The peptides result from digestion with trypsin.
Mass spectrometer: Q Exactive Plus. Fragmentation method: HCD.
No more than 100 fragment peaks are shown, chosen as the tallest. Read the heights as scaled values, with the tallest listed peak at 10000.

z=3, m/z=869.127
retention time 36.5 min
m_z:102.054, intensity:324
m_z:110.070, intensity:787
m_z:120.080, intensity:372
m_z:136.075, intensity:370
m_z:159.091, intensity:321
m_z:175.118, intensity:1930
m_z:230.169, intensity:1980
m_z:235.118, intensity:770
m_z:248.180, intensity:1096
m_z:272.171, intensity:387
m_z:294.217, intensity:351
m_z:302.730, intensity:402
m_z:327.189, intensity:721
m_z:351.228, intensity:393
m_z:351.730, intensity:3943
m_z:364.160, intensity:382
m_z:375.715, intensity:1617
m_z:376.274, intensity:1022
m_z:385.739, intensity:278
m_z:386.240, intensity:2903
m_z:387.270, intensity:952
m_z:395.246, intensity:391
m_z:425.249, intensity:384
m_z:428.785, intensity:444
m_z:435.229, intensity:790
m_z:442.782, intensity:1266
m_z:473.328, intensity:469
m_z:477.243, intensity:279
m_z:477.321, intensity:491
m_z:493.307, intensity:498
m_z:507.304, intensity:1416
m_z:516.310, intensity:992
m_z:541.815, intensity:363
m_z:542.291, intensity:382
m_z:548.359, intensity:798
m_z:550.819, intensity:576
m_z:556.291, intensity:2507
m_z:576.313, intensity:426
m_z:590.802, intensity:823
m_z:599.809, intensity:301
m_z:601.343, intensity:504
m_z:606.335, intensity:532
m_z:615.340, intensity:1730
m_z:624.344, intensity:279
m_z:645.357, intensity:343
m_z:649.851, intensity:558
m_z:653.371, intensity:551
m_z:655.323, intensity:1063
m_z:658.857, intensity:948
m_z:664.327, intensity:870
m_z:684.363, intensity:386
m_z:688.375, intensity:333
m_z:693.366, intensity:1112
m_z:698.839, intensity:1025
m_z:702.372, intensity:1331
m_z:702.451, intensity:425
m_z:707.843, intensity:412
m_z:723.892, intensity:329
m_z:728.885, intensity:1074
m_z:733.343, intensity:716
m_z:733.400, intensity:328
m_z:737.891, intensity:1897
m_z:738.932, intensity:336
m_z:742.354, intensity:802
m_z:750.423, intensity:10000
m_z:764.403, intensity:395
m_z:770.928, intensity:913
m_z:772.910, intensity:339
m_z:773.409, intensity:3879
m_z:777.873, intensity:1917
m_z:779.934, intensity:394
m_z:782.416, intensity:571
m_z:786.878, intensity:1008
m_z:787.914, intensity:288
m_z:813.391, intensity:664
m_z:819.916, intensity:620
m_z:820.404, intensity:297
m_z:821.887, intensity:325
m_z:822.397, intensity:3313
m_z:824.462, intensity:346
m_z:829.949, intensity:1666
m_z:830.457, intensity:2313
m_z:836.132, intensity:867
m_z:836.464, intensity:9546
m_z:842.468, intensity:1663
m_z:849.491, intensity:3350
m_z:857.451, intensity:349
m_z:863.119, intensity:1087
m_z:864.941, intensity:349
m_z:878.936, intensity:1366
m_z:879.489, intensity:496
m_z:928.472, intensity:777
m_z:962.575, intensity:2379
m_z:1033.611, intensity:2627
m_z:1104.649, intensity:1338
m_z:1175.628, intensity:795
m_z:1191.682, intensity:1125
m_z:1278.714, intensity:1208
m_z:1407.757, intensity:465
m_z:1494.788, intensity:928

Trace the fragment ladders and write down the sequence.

Precursor record: m/z 869.127 | charge 3+ | neutral mass 2604.359 Da.

y ions in order from the C-terminus, measured from water plus a proton (19.018):
y1 175.118: +156.100 = R
y3 387.270: +212.152 = a gap that fits L/I + V (order open)
y4 516.310: +129.040 = E
y5 653.371: +137.061 = H
y6 750.423: +97.052 = P
y7 849.491: +99.068 = V
y8 962.575: +113.084 = L/I
y9 1033.611: +71.036 = A
y10 1104.649: +71.038 = A
y11 1191.682: +87.033 = S
y12 1278.714: +87.032 = S
y13 1407.757: +129.043 = E
y14 1494.788: +87.031 = S
Last y -> MH+ (whole peptide): 1110.58 = a gap (residues unknown)

These steps get as far as [gap 1110.58]SESSAALVPHE[gap 212.152]R, leaving the gaps open. L = Leu or Ile.

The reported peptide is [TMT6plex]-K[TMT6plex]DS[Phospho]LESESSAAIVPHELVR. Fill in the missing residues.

Gap 1110.58 -> [TMT6plex]-K[TMT6plex]DS[Phospho]LE (1110.573)
Gap 212.152 -> LV (212.152)
Total: 2604.357 Da calculated, 2604.359 Da from the precursor.

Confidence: confident, 99%
What each peak is:
  102.054 imm E
  110.070 imm H
  175.118 y1+
  230.169 intact tag
  235.118 PH internal
  294.217 b1++
  327.189 y5++
  351.730 b2++
  364.160 PHE internal
  375.715 y6++
  386.240 b3-H3PO4++
  387.270 y3+
  425.249 y7++
  435.229 b3++
  442.782 b4-H3PO4++
  477.243 PHEL internal
  507.304 b5-H3PO4++
  516.310 y4+
  550.819 b6-H3PO4++
  556.291 b5++
  576.313 PHELV internal
  590.802 b6-H2O++
  599.809 b6++
  615.340 b7-H3PO4++
  653.371 y5+
  655.323 b7-H2O++
  658.857 b8-H3PO4++
  664.327 b7++
  698.839 b8-H2O++
  702.372 b9-H3PO4++
  702.451 b2+
  707.843 b8++
  733.400 y6-NH3+
  737.891 b10-H3PO4++
  742.354 b9-H2O++
  750.423 y6+
  773.409 b11-H3PO4++
  777.873 b10-H2O++
  786.878 b10++
  813.391 b11-H2O++
  822.397 b11++
  829.949 b12-H3PO4++
  830.457 b12-H3PO4++ 13C
  836.464 p-H3PO4+++
  849.491 y7+
  863.119 p-H2O+++
  878.936 b12++
  879.489 b13-H3PO4++
  928.472 b13++
  962.575 y8+
  1033.611 y9+
  1104.649 y10+
  1191.682 y11+
  1278.714 y12+
  1407.757 y13+
  1494.788 y14+